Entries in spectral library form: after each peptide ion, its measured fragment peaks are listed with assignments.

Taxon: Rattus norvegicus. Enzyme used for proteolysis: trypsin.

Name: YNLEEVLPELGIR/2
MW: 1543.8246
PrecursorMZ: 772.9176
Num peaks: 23
120.081 330
134.096 615
136.075 999 immonium Y
159.091 350
162.091 269
175.118 329 y1
197.128 256
233.091 269
239.138 702
267.133 612
277.063 380
278.113 803 b2
289.115 212
309.052 255
309.102 369
323.091 403
458.307 226 y4
571.204 278
684.401 509 y6
797.482 286 y7
896.550 248 y8
947.453 321
1025.595 317 y9
Certainty: 99%

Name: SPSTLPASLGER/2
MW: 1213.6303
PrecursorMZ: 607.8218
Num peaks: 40
101.071 98
110.071 143
114.066 75
116.071 71
120.081 67
126.055 102
129.102 117
130.086 56
136.075 101
157.097 307 a2
163.071 58
167.055 69
171.076 61
173.128 114 SL-CO internal
175.119 197 y1
185.091 216 b2
188.070 81
201.123 241 SL internal
205.096 88
225.042 163
236.102 57
239.094 148
250.118 68
254.113 133 b3-H2O
268.129 123
272.123 63 b3
299.061 86
322.186 61
337.149 201
355.160 153 b4-H2O
365.196 56 y7^2
373.170 55 b4
440.598 68
458.259 66
632.333 62 y6
712.357 58 y7-NH3
729.386 999 y7
842.468 106 y8
943.513 65 y9
1030.552 106 y10
Certainty: 99%

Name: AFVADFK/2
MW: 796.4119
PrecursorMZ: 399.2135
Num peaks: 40
103.054 25
110.071 60
114.066 38
116.071 58
120.081 966 immonium F
125.071 51
129.102 171 y1-H2O
130.050 26
130.065 100
130.086 97 y1-NH3
131.049 30
133.101 85
136.075 34
143.117 42 VA-CO internal
147.112 160 y1
159.091 126
161.070 32
170.060 81
171.112 36 VA internal
175.119 25
191.117 408 a2
205.097 999
213.123 286
219.112 93 b2
219.148 59
229.154 41
235.107 34
239.117 55
256.144 117
267.112 31
276.170 28 y2-H2O
284.139 62
286.139 128 VAD internal
294.180 312 y2
354.226 32
382.176 39
405.212 24
409.206 49 y3
480.244 83 y4
579.312 96 y5
Certainty: 99%

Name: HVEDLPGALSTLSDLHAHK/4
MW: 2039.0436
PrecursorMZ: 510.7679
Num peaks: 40
107.967 171
110.071 999 immonium H
116.071 128
120.081 93
129.102 167 y1-H2O
130.086 116 y1-NH3
147.112 95 y1
155.081 255 PG internal
157.133 110
164.118 130
173.128 167 LS-CO internal
187.144 280
189.087 128 ST internal
201.123 118 LS internal
209.103 174 HA internal
209.139 464 a2
226.118 328 PGA internal
237.134 520 b2
266.161 102 y2-H2O
283.115 153
284.158 123
284.174 137 y2
311.207 95
348.166 157 b3-H2O
355.209 130 y3
366.177 175 b3
415.126 100
453.210 110 a4
481.204 759 b4
492.267 160 y4
524.246 135
566.293 267 a5
594.287 601 b5
605.350 109 y5
720.377 108 y6
748.360 202 b7
789.395 104 y7-H2O
807.409 335 y7
819.395 131 b8
920.494 138 y8
Certainty: 99%